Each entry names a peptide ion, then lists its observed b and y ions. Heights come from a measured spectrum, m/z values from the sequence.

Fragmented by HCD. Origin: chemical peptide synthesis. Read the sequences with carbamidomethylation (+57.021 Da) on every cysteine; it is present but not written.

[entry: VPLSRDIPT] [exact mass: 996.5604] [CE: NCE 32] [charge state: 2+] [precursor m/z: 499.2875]
Ion m/z,norm. int.,Annotation
120.066,1.1,y1
197.128,13.3,b2
217.118,100.0,y2
310.213,1.3,b3
330.202,2.1,y3
334.690,6.0,b6^2
391.232,4.4,b7^2
397.245,0.4,b4
401.227,0.3,y7^2
439.758,1.5,b8^2
449.753,97.6,y8^2
553.346,0.9,b5
601.330,2.4,y5
668.373,26.1,b6
688.362,42.7,y6
781.457,42.1,b7
801.446,67.3,y7
898.499,54.2,y8

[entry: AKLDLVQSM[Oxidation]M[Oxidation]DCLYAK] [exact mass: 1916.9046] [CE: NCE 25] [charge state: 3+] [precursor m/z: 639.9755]
Ion m/z,norm. int.,Annotation
147.113,41.6,y1
200.139,46.9,b2
218.150,72.7,y2
271.171,1.4,b5^2
313.223,10.9,b3
320.705,8.5,b6^2
327.668,2.2,y5^2
381.213,58.8,y3
384.734,13.5,b7^2
385.181,1.5,y6^2
428.250,42.3,b4
458.699,19.9,y7^2
494.297,16.4,y4
501.768,10.6,b9^2
532.216,52.9,y8^2
541.334,68.3,b5
575.286,5.5,b10^2
575.732,100.0,y9^2
632.799,6.6,b11^2
654.328,39.7,y5
689.296,39.1,y11^2
712.815,4.7,b12^2
745.838,8.2,y12^2
768.461,50.2,b7
769.355,66.1,y6
769.357,66.1,b13^2
803.352,4.5,y13^2
850.888,10.8,b14^2
855.493,16.6,b8
859.894,13.8,y14^2
886.407,1.8,b15^2
916.390,78.1,y7
923.941,2.9,y15^2
1002.529,8.9,b9
1063.426,18.8,y8
1149.564,2.6,b10
1150.458,55.0,y9
1264.591,2.0,b11
1278.516,9.5,y10

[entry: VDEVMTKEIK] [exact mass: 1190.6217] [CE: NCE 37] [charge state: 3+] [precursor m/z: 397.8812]
Ion m/z,norm. int.,Annotation
147.113,100.0,y1
215.103,27.4,b2
260.197,87.5,y2
309.695,2.9,y5^2
344.145,59.5,b3
375.215,10.3,y6^2
389.239,45.3,y3
424.749,3.3,y7^2
517.334,45.2,y4
618.382,74.5,y5
749.423,69.7,y6
848.491,17.7,y7

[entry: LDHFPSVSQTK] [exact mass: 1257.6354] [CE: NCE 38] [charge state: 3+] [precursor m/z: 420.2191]
Ion m/z,norm. int.,Annotation
147.113,25.5,y1
248.160,56.2,y2
349.169,3.1,b6^2
366.177,100.0,b3
376.219,6.2,y3
463.251,72.2,y4
513.246,33.0,b4
562.320,19.0,y5
610.298,4.2,b5
649.352,12.4,y6
697.330,6.3,b6
746.404,12.4,y7

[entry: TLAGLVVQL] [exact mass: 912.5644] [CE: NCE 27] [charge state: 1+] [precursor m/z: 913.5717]
Ion m/z,norm. int.,Annotation
215.139,3.1,b2
260.160,16.0,y2
286.176,2.8,b3
343.198,14.3,b4
359.229,14.6,y3
456.282,53.7,b5
458.297,10.4,y4
555.350,100.0,b6
571.381,3.6,y5
628.403,4.9,y6
654.419,51.9,b7
699.440,11.1,y7
782.477,21.1,b8

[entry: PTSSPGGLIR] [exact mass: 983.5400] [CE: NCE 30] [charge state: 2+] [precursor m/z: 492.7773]
Ion m/z,norm. int.,Annotation
175.119,6.7,y1
199.108,30.7,b2
286.140,4.8,b3
288.203,1.3,y2
306.695,9.4,y6^2
350.211,2.3,y7^2
373.172,7.7,b4
401.287,0.4,y3
444.251,0.4,y9^2
458.309,1.6,y4
470.225,0.3,b5
515.330,7.1,y5
612.383,67.6,y6
697.352,0.6,b8
699.415,25.6,y7
786.447,100.0,y8
887.495,61.4,y9

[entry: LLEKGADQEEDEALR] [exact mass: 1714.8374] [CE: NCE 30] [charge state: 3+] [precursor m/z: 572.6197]
Ion m/z,norm. int.,Annotation
175.119,42.1,y1
227.175,44.6,b2
288.203,20.3,y2
359.240,32.4,y3
488.283,49.7,y4
603.310,100.0,y5
680.821,24.5,y12^2
727.398,23.0,b7
732.352,89.6,y6
745.342,50.7,y13^2
801.884,31.1,y14^2
855.457,18.4,b8
861.395,40.5,y7
989.453,10.4,y8
1232.539,9.0,y11

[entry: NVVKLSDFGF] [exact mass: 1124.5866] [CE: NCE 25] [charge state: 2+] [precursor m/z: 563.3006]
Ion m/z,norm. int.,Annotation
166.086,46.9,y1
214.119,37.9,b2
223.108,42.7,y2
313.187,10.4,b3
370.176,5.0,y3
441.282,1.2,b4
456.745,1.5,y8^2
480.761,1.4,b9^2
485.203,2.9,y4
506.279,1.9,y9^2
554.366,2.7,b5
572.235,2.6,y5
641.398,5.6,b6
685.319,3.9,y6
756.425,15.6,b7
813.414,28.3,y7
903.493,20.2,b8
912.483,100.0,y8
960.515,24.8,b9
1011.551,1.5,y9

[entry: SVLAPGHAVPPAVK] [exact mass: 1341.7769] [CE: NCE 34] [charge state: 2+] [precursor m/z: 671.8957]
Ion m/z,norm. int.,Annotation
147.113,39.9,y1
187.108,36.9,b2
246.181,9.8,y2
300.192,45.0,b3
317.218,2.5,y3
371.229,5.4,b4
409.748,15.6,y8^2
414.271,6.4,y4
465.264,3.3,b10^2
486.785,38.6,y10^2
511.324,100.0,y5
522.303,13.7,y11^2
578.846,2.9,y12^2
610.392,8.8,y6
662.362,5.2,b7
681.429,9.8,y7
733.399,7.7,b8
818.488,2.9,y8
832.468,18.4,b9
875.510,3.5,y9
972.562,28.6,y10
1043.600,5.3,y11
1097.610,3.6,b12

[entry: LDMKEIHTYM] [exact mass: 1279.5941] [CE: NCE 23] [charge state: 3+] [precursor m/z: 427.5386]
Ion m/z,norm. int.,Annotation
150.058,61.2,y1
229.118,28.4,b2
313.122,16.3,y2
360.159,2.2,b3
414.169,4.2,y3
434.223,33.8,b7^2
461.229,11.9,y7^2
484.747,72.6,b8^2
488.254,1.4,b4
526.749,44.3,y8^2
551.228,7.0,y4
566.279,36.5,b9^2
584.262,100.0,y9^2
617.296,9.2,b5
664.312,3.4,y5
730.380,3.5,b6
793.355,9.4,y6
867.439,3.5,b7
921.450,7.3,y7
968.487,3.8,b8

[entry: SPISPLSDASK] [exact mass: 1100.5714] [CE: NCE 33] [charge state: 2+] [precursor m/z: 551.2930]
Ion m/z,norm. int.,Annotation
147.113,4.5,y1
185.092,45.8,b2
234.145,5.5,y2
298.176,33.2,b3
305.182,11.2,y3
359.193,15.7,y7^2
385.208,20.2,b4
402.709,3.4,y8^2
420.209,4.7,y4
507.241,15.9,y5
507.777,17.7,y10^2
595.345,0.6,b6
620.325,6.7,y6
717.378,84.7,y7
797.404,1.2,b8
804.410,100.0,y8
868.441,0.8,b9
917.494,32.6,y9
1014.547,1.4,y10

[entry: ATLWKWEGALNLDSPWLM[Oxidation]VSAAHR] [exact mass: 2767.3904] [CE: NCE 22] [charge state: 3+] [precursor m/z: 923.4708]
Ion m/z,norm. int.,Annotation
175.119,17.4,y1
383.215,15.6,y3
450.740,11.0,y8^2
454.252,34.6,y4
472.255,20.6,b4
541.284,31.9,y5
592.306,93.5,y10^2
635.822,100.0,y11^2
635.833,100.0,b11^2
640.353,11.9,y6
692.375,30.0,b12^2
693.335,20.7,y12^2
749.877,24.8,y13^2
749.888,24.8,b13^2
786.430,13.0,b6
787.388,33.4,y7
793.404,24.6,b14^2
806.899,15.5,y14^2
900.472,14.4,y8
915.472,39.4,b7
927.470,31.8,y17^2
991.512,18.5,b17^2
991.991,27.7,y18^2
1065.030,12.7,b18^2
1085.031,39.0,y19^2
1086.551,13.5,y9
1114.564,15.1,b19^2
1156.615,24.1,b10
1183.604,40.0,y10
1270.636,32.1,y11
1270.658,32.1,b11
1298.660,24.8,y22^2
1498.747,15.2,y13
1498.769,15.2,b13

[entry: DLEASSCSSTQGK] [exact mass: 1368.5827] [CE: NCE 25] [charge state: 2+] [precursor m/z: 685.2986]
Ion m/z,norm. int.,Annotation
147.113,4.2,y1
204.134,21.2,y2
229.118,77.3,b2
332.193,7.9,y3
358.161,61.3,b3
427.687,5.4,y8^2
429.198,29.5,b4
433.241,8.9,y4
471.203,12.8,y9^2
506.722,8.2,y10^2
516.230,13.9,b5
520.273,12.1,y5
571.243,21.5,y11^2
607.305,20.6,y6
767.335,27.1,y7
854.367,46.1,y8
941.399,100.0,y9
1012.436,86.4,y10
1141.479,32.1,y11